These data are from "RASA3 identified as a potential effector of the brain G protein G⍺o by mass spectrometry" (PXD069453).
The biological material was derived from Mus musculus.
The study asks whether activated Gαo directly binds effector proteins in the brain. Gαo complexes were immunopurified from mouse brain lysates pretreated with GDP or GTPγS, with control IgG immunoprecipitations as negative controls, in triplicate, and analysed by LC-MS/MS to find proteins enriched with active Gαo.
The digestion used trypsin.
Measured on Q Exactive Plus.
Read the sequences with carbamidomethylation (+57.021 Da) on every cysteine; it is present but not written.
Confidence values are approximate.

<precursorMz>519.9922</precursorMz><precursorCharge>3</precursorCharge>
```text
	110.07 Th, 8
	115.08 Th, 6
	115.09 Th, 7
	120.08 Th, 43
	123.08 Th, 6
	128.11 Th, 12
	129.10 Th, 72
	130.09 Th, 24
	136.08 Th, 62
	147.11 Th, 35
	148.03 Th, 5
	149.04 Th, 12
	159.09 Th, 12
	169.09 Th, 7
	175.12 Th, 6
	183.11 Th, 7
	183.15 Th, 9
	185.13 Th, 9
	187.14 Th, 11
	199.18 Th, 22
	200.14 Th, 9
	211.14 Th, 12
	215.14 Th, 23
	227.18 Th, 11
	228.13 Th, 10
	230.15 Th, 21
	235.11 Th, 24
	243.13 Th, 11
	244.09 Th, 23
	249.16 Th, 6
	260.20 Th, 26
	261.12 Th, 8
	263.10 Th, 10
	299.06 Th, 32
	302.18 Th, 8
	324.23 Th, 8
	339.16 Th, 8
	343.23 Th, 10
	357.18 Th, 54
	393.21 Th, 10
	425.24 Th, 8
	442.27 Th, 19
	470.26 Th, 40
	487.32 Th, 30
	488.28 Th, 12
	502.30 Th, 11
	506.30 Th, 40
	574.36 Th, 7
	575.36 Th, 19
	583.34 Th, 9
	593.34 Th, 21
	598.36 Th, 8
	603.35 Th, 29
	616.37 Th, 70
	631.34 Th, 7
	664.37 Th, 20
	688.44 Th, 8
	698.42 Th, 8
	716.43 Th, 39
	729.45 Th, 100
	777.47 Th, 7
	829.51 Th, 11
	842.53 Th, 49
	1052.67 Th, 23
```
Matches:
1. LTKYPLLLENIIK: very strong, 99%
Calculated monoisotopic mass: 1556.9542 Da
Matched intensity: 76%
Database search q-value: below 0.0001
Organism: Mus musculus
Fragment matches: {"y1": 147.11, "y2": 260.20, "y3 2+": 187.14, "y4": 487.32, "y5": 616.37, "y6": 729.45, "y7": 842.53, "y9": 1052.67, "b2": 215.14, "b3": 343.23, "b4": 506.30, "b5": 603.35, "b5 2+": 302.18, "b6": 716.43, "b7": 829.51, "y1-H2O": 129.10, "y1-NH3": 130.09, "y5-H2O": 598.36, "b4-H2O": 488.28, "b6-H2O": 698.42, "a5": 575.36, "a6": 688.44, "internal-PL-CO": 183.15, "internal-LL-CO": 199.18, "internal-NI-CO": 200.14, "internal-PL": 211.14, "internal-LL": 227.18, "internal-NI": 228.13, "internal-TK": 230.15, "internal-LE": 243.13, "internal-EN": 244.09, "internal-YP": 261.12, "internal-PLL": 324.23, "internal-LEN-H2O": 339.16, "internal-LEN": 357.18, "internal-TKY": 393.21, "internal-LLEN": 470.26, "internal-KYPL": 502.30, "imm. Y": 136.08}